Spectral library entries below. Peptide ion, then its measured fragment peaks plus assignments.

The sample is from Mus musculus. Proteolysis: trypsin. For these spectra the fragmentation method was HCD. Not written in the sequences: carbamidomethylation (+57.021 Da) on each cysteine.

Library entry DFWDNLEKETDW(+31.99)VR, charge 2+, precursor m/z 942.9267
120.081 43.8 <imm F>
126.055 17.7
129.102 21.1
136.075 73.5
138.055 44.9
159.091 75.3 <imm W>
168.065 21.1
175.086 7.1
175.119 41.6 <y1>
179.034 7.9
185.055 7.7
186.075 19.0
202.082 8.6
204.086 30.9
227.995 6.6
230.077 55.0
235.107 50.3 <a2>
240.134 6.6
262.151 13.6
263.102 22.8 <b2>
274.187 100.0 <y2>
283.144 11.7
290.087 10.9
302.113 9.4
332.124 9.2
359.203 7.7
366.139 12.6
393.140 70.0
416.157 7.9 <internal WDN>
492.255 11.0 <y3>
564.208 11.4 <b4>
575.278 10.1
590.325 18.9
652.809 6.6 <y10-NH3 2+>
704.322 8.0
708.331 7.3 <y5>
718.833 7.8 <y11 2+>
753.388 32.1
791.337 7.1 <b6>
805.379 7.0
811.875 6.4 <y12 2+>
812.377 14.4
819.383 7.9
832.417 10.8
837.374 13.3 <y6>
852.457 11.3
868.388 6.7
876.396 40.6 <y13-H2O 2+>
885.910 8.6
909.477 30.8
934.410 9.7 <precursor-NH3 2+>
961.458 13.4
965.469 14.5 <y7>
996.510 42.5
1094.511 15.3 <y8>
1143.580 27.5
1189.589 7.3 <y9-H2O>
1207.595 9.3 <y9>
1258.604 15.9
1259.612 16.7
1303.613 12.0
1345.637 61.6
1436.663 13.4 <y11>
1492.706 32.6
How sure: 0.90

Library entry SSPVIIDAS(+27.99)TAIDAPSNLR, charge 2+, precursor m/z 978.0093
101.071 4.4
110.071 4.0
115.087 4.2
120.081 5.3
126.055 5.4
129.102 6.6
136.076 4.0
138.055 17.8
147.113 4.4
150.963 5.0
163.528 4.1
168.065 8.9
169.134 33.1 <internal PV-CO>
175.119 12.3 <y1>
197.128 52.1 <internal PV>
199.181 4.7 <internal II-CO>
201.123 3.3
204.087 10.2
217.082 5.1 <internal S(+27.99)T>
227.175 3.8 <internal II>
254.114 23.5 <b3-H2O>
272.070 5.9
272.124 16.2 <b3>
282.218 5.9
284.161 6.5 <internal SPV>
288.204 3.8 <y2>
310.213 39.0 <internal PVI>
335.172 3.5
342.203 4.3 <internal IID>
343.198 20.5 <a4>
353.182 13.3 <b4-H2O>
371.193 58.4 <b4>
385.154 6.1
395.302 3.4
397.245 4.5 <internal SPVI>
423.296 7.9 <internal PVII>
439.255 4.1
448.255 7.0
456.281 13.2 <a5>
466.266 17.0 <b5-H2O>
472.187 6.8
484.277 33.7 <b5>
538.324 11.7 <internal PVIID>
569.303 4.2 <y5-NH3>
579.350 4.9 <b6-H2O>
586.331 36.8 <y5>
597.362 5.0 <b6>
657.368 79.8 <y6>
670.341 3.7
772.395 33.8 <y7>
885.479 33.3 <y8>
956.516 16.7 <y9>
1041.448 6.4
1057.562 16.5 <y10>
1154.573 3.8 <y11-H2O>
1172.591 39.8 <y11>
1197.622 4.9
1243.629 44.4 <y12>
1312.650 7.8
1340.644 3.8 <y13-H2O>
1358.656 100.0 <y13>
1425.731 6.4
1471.740 98.6 <y14>
1584.825 33.5 <y15>
How sure: 0.90